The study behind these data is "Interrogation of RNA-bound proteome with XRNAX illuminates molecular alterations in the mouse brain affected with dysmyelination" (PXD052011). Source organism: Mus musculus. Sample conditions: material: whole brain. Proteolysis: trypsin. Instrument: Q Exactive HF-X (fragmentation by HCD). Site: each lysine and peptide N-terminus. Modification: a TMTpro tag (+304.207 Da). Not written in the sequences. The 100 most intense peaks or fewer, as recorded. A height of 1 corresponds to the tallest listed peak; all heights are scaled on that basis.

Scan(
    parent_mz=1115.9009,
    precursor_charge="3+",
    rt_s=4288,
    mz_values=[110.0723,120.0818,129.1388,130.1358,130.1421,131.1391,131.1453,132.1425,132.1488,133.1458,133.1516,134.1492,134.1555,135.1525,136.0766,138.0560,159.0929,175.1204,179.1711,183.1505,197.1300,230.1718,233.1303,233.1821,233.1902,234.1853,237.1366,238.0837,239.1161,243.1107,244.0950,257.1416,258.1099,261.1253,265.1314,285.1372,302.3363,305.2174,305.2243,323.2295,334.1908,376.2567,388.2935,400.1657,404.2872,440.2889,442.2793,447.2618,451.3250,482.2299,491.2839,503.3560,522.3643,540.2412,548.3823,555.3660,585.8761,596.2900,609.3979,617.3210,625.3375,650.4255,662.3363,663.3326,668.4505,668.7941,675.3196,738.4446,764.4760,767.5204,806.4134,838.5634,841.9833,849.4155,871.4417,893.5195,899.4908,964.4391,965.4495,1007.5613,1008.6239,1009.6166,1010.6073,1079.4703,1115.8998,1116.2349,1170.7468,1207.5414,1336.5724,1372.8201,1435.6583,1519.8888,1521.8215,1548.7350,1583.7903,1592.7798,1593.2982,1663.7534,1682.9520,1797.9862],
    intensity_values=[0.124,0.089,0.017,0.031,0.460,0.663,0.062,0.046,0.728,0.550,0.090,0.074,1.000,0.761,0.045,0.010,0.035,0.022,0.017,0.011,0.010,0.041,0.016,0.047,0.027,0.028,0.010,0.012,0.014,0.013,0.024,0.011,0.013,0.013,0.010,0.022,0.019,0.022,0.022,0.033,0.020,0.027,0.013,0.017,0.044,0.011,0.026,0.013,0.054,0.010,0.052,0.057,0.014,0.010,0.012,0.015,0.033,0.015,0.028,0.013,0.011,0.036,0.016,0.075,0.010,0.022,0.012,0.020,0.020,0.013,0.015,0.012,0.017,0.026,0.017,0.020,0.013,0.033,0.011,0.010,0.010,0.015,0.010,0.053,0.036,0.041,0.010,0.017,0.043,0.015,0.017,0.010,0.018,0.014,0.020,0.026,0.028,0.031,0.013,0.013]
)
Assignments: 451.33 (y1); 522.36 (y2); 609.40 (y3); 738.44 (y4); 1170.75 (y5); 585.88 (y5++); 1372.82 (y7); 1519.89 (y8); 1682.95 (y9); 841.98 (y9++); 1797.99 (y10); 899.49 (y10++); 376.26 (b1); 491.28 (b2); 663.33 (b4); 849.42 (b5); 964.44 (b6); 1079.47 (b7); 1207.54 (b8); 1336.57 (b9); 1435.66 (b10); 1548.74 (b11); 1663.75 (b12); 1115.90 (p+++); 120.08 (imm. F); 136.08 (imm. Y); 159.09 (imm. W); 305.22 (tag ion); 129.14 (reporter); 130.14 (reporter); 130.14 (reporter); 131.14 (reporter); 131.15 (reporter); 132.14 (reporter); 132.15 (reporter); 133.15 (reporter); 133.15 (reporter); 134.15 (reporter); 134.16 (reporter); 135.15 (reporter); 965.45 (b6 isotope); 1116.23 (p+++ isotope)
Candidates:
  ADGDWDDQEVLDYFSDKESAK, probability 99%
Mass error: +9.0 ppm
From protein: Bcl-2-associated transcription factor 1 (Bclaf1, Q8K019)
Residues: 369-389
Neutral mass: 3344.681 Da
Order taken from the database: G3-D4, S15-D16